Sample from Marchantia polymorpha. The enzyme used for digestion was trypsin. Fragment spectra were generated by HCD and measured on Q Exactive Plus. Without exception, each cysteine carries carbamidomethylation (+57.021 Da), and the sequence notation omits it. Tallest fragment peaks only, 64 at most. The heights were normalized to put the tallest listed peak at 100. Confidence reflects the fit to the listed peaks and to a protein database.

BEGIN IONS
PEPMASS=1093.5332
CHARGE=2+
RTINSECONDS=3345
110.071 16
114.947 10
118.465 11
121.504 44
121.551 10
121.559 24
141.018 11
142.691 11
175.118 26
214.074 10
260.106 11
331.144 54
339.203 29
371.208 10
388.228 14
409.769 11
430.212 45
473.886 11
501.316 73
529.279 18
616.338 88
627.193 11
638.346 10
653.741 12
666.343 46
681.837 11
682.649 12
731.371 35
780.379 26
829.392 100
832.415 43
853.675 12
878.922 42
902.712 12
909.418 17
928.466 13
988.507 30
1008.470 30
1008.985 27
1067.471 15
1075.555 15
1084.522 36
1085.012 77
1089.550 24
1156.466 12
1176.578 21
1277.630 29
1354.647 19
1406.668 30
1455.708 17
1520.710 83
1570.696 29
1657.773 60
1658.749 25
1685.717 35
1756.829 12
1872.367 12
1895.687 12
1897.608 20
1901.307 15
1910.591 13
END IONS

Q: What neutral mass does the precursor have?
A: First m/z − 1.00728, then × 2: 2185.052 Da.

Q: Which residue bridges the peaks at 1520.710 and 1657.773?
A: The gap equals 137.063 and corresponds to histidine (H), which has a residue mass of 137.059.

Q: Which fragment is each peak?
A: 175.12 = y1 +R; 388.23 = y4 +GGV; 501.32 = y5 +I; 616.34 = y6 +D; 731.37 = y7 +N[Deamidated]; 832.42 = y8 +T; 988.51 = y10 +GV; 1089.55 = y11 +T; 1176.58 = y12 +S; 1277.63 = y13 +T; 1406.67 = y14 +E; 1520.71 = y15 +N; 1657.77 = y16 +H; 829.39 = y16(2+); 1756.83 = y17 +V; 878.92 = y17(2+); 928.47 = y18(2+) +V; 1008.47 = y19(2+) +C; 331.14 = b3 +AVC; 430.21 = b4 +V; 529.28 = b5 +V; 666.34 = b6 +H; 780.38 = b7 +N; 909.42 = b8 +E; 1354.65 = b13; 1455.71 = b14 +T; 1570.70 = b15 +N[Deamidated]; 1685.72 = b16 +D; 371.21 = y4-NH3; 638.35 = a6; 1084.52 = precursor-H2O(2+); 1085.01 = precursor-NH3(2+); 260.11 = int VC; 110.07 = H immonium

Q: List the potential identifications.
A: AVCVVHNETSTGVTN[Deamidated]DIGGVR
Posterior probability: 99%

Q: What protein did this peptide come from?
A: alanine--glyoxylate transaminase (Mp_1g21010, A0AAF6ASH8), residues 141 to 161.

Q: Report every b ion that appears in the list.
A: b3, b4, b5, b6, b7, b8, b13, b14, b15 and b16.